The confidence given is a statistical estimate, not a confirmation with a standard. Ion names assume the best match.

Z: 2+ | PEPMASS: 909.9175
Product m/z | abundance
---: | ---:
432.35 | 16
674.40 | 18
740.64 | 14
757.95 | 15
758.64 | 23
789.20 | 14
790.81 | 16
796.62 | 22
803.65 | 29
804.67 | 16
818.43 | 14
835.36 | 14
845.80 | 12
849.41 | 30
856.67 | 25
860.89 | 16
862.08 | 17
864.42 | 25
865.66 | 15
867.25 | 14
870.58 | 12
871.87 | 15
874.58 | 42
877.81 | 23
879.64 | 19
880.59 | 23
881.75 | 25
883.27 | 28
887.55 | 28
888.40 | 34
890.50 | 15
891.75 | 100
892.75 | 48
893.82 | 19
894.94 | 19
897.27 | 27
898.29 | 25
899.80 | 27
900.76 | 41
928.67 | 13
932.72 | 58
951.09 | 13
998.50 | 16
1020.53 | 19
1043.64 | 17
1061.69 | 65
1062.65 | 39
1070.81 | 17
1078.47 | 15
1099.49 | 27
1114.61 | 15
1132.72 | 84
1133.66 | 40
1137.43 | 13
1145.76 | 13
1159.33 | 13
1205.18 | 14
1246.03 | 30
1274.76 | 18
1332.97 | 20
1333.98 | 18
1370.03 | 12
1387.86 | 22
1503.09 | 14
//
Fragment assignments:
* 432.35 = y4
* 674.40 = y6
* 803.65 = y7
* 932.72 = y8
* 1061.69 = y9
* 1132.72 = y10
* 1246.03 = y11
* 1332.97 = y12
* 789.20 = y14(2+)
* 845.80 = y15(2+)
* 758.64 = b7
* 887.55 = b8
* 1145.76 = b10
* 1274.76 = b11
* 1387.86 = b12
* 1043.64 = y9-H2O
* 740.64 = b7-H2O
* 900.76 = precursor-H2O(2+)
* 804.67 = y7 M+1
* 1062.65 = y9 M+1
* 1133.66 = y10 M+1
* 1333.98 = y12 M+1
Possible sequences:
  ELDESLAEEEEIDAAR (confidence 0.99)
PTMs: none; Monoisotopic mass: 1817.8167 Da; Error: +2.1 ppm; Intensity explained: 41%; Bonds covered: 11 of 15

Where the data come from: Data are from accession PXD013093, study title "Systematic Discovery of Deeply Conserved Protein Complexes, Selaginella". The sample was sourced from Selaginella moellendorffii. Sample details: run type: fraction series; material: green tissue; extract: native protein extract, size exclusion chromatography; fraction: SEC fraction 12. Proteolysis: trypsin. Analysis was carried out on Orbitrap Fusion Lumos. Expect fragment mass errors of up to 0.5 m/z.